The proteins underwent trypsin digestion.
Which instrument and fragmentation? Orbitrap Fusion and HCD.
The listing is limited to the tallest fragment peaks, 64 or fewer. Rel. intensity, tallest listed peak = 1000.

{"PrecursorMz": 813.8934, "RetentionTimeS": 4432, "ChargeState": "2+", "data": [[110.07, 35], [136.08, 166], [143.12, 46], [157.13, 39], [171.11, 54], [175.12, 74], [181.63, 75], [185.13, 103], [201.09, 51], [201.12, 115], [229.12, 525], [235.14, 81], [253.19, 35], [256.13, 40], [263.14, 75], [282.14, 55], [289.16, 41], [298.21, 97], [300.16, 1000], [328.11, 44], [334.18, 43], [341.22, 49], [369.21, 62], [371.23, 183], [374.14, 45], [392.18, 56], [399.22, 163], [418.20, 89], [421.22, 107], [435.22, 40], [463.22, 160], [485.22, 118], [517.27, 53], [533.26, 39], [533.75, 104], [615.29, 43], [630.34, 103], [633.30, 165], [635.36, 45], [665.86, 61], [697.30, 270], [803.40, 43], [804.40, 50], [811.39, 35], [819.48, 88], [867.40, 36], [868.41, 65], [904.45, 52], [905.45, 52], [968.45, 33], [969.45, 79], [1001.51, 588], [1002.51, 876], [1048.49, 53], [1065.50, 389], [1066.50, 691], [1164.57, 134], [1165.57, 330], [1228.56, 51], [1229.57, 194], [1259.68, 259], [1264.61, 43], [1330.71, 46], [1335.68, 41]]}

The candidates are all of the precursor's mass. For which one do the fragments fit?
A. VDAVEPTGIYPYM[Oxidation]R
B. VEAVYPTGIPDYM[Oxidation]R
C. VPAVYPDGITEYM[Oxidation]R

The answer is B, VEAVYPTGIPDYM[Oxidation]R.

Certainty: 99%
Labelled peaks:
mz,ion
136.08,immonium Y
175.12,y1
201.12,a2
229.12,b2
256.13,int(PTG)
282.14,b3-H2O
300.16,b3
334.18,int(AVY)
369.21,int(PTGI)
371.23,a4
399.22,b4
421.22,y3-CH4SO
463.22,int(EAVY)
485.22,y3
533.26,y9 2+
633.30,y5-CH4SO
697.30,y5
803.40,y7-CH4SO
867.40,y7
904.45,y8-CH4SO
905.45,y8-CH4SO isotope
968.45,y8
1001.51,y9-CH4SO
1048.49,y9-NH3
1065.50,y9
1164.57,y10-CH4SO
1228.56,y10